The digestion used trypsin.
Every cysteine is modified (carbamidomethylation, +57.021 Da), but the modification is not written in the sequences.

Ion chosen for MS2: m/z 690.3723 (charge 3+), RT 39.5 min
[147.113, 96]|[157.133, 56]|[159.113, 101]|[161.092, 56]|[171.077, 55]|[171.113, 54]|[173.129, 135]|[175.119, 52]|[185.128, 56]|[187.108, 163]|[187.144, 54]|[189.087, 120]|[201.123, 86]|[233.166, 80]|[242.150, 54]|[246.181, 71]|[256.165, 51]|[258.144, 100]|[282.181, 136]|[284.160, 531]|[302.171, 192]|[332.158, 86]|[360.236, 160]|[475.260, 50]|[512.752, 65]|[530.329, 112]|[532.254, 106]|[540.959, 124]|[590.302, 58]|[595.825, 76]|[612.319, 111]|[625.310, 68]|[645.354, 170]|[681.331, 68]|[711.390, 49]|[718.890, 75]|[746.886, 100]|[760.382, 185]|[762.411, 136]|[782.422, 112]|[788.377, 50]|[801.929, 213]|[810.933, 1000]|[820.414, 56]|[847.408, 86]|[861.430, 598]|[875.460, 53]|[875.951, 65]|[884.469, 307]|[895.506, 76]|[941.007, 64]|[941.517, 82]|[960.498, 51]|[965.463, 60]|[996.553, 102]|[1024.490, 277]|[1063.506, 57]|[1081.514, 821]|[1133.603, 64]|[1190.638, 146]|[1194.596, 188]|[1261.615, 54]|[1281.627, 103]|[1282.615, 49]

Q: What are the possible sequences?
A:
  STIFPSFVGHTIAVHDGRK - confident

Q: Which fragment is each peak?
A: y1+ = 147.113, y3+ = 360.236, y4+ = 475.260, y5+ = 612.319, y6+ = 711.390, y7+ = 782.422, y8+ = 895.506, y9+ = 996.553, y10+ = 1133.603, y11+ = 1190.638, y11++ = 595.825, y12++ = 645.354, y13++ = 718.890, y14++ = 762.411, y15++ = 810.933, y16++ = 884.469, y17++ = 941.007, b2+ = 189.087, b3+ = 302.171, y15-H2O++ = 801.929, y16-H2O++ = 875.460, y16-NH3++ = 875.951, b2-H2O+ = 171.077, b3-H2O+ = 284.160, a2+ = 161.092, int. IA-CO = 157.133, int. AV = 171.113, int. IA = 185.128, int. FPS = 332.158, int. PSFVGH = 625.310, y17++ isotope = 941.517